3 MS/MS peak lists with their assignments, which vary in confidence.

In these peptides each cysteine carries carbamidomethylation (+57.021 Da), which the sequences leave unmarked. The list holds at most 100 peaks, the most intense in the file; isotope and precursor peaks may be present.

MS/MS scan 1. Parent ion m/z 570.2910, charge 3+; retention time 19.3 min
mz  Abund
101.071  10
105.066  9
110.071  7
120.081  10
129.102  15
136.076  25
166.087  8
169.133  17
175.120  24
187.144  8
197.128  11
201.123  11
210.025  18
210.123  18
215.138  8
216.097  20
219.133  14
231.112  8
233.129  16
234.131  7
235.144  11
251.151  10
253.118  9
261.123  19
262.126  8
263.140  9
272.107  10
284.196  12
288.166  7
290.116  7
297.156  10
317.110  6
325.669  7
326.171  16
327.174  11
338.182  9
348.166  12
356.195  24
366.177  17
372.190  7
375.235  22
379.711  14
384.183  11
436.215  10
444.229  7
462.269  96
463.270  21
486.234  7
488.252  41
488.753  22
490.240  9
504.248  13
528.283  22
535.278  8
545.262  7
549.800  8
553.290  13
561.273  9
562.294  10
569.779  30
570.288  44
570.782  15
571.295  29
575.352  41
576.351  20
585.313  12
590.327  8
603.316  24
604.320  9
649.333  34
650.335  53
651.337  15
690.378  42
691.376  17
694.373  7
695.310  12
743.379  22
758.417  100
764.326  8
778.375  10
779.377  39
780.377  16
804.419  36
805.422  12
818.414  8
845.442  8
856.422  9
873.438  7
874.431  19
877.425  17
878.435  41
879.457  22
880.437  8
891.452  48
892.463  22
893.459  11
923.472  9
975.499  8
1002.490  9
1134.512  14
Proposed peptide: unidentified
Precursor neutral mass: 1707.851 Da

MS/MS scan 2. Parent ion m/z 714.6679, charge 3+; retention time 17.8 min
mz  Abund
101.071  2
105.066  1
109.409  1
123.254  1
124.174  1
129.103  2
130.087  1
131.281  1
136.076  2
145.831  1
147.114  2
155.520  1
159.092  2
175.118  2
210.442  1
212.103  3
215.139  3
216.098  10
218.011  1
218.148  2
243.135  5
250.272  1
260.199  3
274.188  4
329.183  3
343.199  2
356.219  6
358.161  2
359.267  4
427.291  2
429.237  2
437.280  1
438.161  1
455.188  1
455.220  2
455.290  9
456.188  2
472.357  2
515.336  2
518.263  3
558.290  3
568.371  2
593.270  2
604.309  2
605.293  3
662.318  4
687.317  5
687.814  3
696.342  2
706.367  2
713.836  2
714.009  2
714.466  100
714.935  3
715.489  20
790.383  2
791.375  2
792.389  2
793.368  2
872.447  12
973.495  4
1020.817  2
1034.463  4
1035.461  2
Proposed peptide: SQIQTPNPNQDQWSGQN(+0.98)AK (leaning); else SQIQTPNPNQDQWSGQ(+0.98)NAK (doubtful)
The doubt is over which residue is modified.
Precursor neutral mass: 2140.982 Da
Fragment ions for the first candidate: 101.071 Imm-Q | 129.103 y1-H2O | 130.087 y1-NH3 | 147.114 y1 | 159.092 Imm-W | 216.098 b2 | 218.148 y2 | 329.183 b3 | 343.199 int. IQT | 455.188 int. PNQD | 518.263 y5 | 558.290 b5 | 605.293 y6 | 687.317 y12(2+) | 687.814 y12(2+) isotope | 791.375 y7 | 1034.463 y9 | 1035.461 y9 isotope

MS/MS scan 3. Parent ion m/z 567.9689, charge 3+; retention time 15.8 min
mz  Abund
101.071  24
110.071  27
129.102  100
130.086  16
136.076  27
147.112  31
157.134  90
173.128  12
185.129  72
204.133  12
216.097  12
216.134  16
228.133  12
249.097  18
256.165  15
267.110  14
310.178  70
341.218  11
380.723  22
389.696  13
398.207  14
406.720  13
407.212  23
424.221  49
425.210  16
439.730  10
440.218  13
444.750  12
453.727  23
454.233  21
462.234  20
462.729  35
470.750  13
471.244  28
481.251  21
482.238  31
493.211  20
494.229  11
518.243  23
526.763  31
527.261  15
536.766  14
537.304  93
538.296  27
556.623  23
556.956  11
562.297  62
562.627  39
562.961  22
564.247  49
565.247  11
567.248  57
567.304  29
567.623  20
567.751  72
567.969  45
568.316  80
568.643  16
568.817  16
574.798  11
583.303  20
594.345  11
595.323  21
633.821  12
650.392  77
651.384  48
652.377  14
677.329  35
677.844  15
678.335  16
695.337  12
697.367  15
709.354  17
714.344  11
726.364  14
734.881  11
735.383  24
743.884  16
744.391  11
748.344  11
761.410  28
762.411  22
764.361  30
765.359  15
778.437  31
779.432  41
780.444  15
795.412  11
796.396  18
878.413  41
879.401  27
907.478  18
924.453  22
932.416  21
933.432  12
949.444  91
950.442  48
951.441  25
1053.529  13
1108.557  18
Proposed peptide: SKQHLGGSQ(+0.98)QLLNYK (fairly confident); else SKQHLGGSQQ(+0.98)LLNYK (doubtful)
The doubt is over which residue is modified.
Share of listed intensity explained: 43%
Backbone bonds with an ion: 10 of 14
Precursor neutral mass: 1700.885 Da
Fragment ions for the first candidate: 101.071 Imm-Q | 110.071 Imm-H | 129.102 y1-H2O | 130.086 y1-NH3 | 136.076 Imm-Y | 147.112 y1 | 216.134 b2 | 228.133 int. LGG | 310.178 y2 | 341.218 int. LLN | 389.696 b8-NH3(2+) | 398.207 b8(2+) | 424.221 y3 | 453.727 b9-H2O(2+) | 454.233 b9-H2O(2+) isotope | 462.729 b9(2+) | 481.251 b4 | 518.243 b10-NH3(2+) | 526.763 b10(2+) | 527.261 b10(2+) isotope | 537.304 y4 | 562.297 parent-NH3(3+) | 562.627 parent-NH3(3+) isotope | 562.961 parent-NH3(3+) 2nd isotope | 567.969 parent(3+) | 574.798 b11-NH3(2+) | 583.303 b11(2+) | 594.345 b5 | 650.392 y5 | 734.881 y13-H2O(2+) | 735.383 y13-NH3(2+) | 743.884 y13(2+) | 744.391 y13(2+) isotope | 761.410 y6-NH3 | 762.411 y6-NH3 isotope | 778.437 y6 | 795.412 b8 | 907.478 y7 | 924.453 b9 | 1108.557 y10

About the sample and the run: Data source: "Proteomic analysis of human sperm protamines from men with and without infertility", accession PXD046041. Derived from Homo sapiens. The sample: material: sperm; extract: acid-extracted protamines, gel bands of protamine 1 and 2. Digested with trypsin. Spectra were acquired on Orbitrap Fusion Lumos.